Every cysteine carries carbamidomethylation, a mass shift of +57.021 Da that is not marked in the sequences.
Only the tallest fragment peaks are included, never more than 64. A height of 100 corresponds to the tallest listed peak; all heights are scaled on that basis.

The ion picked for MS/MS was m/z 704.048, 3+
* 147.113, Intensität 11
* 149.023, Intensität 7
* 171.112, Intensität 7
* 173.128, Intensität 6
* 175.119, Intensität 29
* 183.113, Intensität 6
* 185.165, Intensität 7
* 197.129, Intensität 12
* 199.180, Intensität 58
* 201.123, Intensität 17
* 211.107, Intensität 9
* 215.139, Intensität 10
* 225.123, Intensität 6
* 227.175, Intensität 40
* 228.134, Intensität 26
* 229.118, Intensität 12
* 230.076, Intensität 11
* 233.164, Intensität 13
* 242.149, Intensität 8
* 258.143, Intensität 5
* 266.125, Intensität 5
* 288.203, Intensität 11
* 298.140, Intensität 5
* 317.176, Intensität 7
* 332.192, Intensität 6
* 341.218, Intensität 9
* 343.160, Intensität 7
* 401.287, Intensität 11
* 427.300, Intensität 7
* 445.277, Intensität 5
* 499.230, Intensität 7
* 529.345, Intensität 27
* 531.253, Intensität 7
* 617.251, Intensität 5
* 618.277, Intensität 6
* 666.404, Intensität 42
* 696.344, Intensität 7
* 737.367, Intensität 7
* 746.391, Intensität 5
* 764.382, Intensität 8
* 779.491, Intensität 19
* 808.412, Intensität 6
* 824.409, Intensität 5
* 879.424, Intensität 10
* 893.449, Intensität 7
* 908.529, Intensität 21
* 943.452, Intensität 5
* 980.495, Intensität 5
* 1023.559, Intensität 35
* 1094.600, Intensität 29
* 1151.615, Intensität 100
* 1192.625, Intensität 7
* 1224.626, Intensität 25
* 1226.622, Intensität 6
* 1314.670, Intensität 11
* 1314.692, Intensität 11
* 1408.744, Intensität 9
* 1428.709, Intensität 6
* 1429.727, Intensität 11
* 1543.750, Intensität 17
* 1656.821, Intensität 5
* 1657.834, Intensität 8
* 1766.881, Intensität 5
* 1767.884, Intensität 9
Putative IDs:
  IIVQLDNYGADELHQIIR 99%
Mods: none
Calculated mass: 2109.1219 Da
Explained intensity: 66%
Cleavages seen: 14 of 17
Observed mass: 2109.122 Da
Peak labels: y1 at 175.119, a2 at 199.180, int. LD-CO at 201.123, b2 at 227.175, int. VQ at 228.134, int. LD at 229.118, int. DN at 230.076, int. QL at 242.149, int. HQ at 266.125, y2 at 288.203, int. IVQ at 341.218, int. LDN at 343.160, y3 at 401.287, y4 at 529.345, y5 at 666.404, y6 at 779.491, y7 at 908.529, y8 at 1023.559, y9 at 1094.600, y10 at 1151.615, y11 at 1314.670, y13 at 1543.750, y14 at 1656.821, y14 isotope at 1657.834, y15-H2O at 1766.881, y15-H2O isotope at 1767.884

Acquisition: The sample comes from Schistosoma mansoni. Experimental condition: material: male head; time: adult, 45 days after mouse infection; sex: male. The digesting enzyme was trypsin.